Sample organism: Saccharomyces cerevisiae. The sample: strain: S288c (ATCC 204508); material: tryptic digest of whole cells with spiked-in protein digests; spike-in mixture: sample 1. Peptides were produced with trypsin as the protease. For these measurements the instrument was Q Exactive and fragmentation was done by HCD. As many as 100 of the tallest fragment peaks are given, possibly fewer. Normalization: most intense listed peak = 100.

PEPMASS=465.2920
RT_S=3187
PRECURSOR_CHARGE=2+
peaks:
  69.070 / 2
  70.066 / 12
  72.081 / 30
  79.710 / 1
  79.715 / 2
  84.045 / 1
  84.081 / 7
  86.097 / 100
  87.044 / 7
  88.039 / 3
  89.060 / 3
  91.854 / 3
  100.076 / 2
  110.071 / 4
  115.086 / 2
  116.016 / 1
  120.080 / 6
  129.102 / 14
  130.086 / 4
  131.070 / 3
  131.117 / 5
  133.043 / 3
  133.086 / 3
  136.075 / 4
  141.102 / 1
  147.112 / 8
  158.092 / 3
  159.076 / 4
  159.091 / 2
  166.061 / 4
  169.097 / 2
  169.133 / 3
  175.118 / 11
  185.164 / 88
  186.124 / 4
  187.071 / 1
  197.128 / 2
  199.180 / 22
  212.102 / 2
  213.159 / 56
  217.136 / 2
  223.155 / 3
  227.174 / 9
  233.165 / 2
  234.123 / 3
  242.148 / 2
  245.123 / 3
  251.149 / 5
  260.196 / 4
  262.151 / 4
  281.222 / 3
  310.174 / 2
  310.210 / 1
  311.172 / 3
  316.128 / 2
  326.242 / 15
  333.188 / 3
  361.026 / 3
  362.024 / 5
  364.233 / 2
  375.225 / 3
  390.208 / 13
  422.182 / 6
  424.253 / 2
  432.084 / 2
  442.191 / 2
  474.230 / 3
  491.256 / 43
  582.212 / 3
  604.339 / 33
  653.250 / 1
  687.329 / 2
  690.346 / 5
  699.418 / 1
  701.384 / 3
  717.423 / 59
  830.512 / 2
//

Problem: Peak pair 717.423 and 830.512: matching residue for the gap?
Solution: The interval measures 113.089 and matches leucine or isoleucine (L/I), residue mass 113.084.

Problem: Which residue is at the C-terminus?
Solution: R = arginine.

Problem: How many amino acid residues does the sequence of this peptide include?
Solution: Number of residues: 9.

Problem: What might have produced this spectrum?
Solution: VILITGASR - almost certain

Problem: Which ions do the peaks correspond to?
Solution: 72.081 [imm(V)], 86.097 [imm(L/I)], 158.092 [y(1)-17], 159.076 [int. TG], 175.118 [y(1)], 185.164 [a(2)], 199.180 [int. IL-28], 213.159 [b(2)], 227.174 [int. IL], 245.123 [y(2)-17], 262.151 [y(2)], 326.242 [b(3)], 333.188 [y(3)], 390.208 [y(4)], 474.230 [y(5)-17], 491.256 [y(5)], 604.339 [y(6)], 699.418 [y(7)-18], 717.423 [y(7)], 830.512 [y(8)]

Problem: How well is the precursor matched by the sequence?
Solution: With a calculated m/z of 465.2926, the error comes to -1.2 ppm.

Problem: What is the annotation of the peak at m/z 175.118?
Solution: m/z 175.118 is labelled y(1), which refers to the last residue (R), charge 1+.

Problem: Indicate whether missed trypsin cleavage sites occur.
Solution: No, none.

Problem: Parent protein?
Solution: Benzil reductase ((S)-benzoin forming) IRC24 (IRC24, P40580), residues 4 to 12.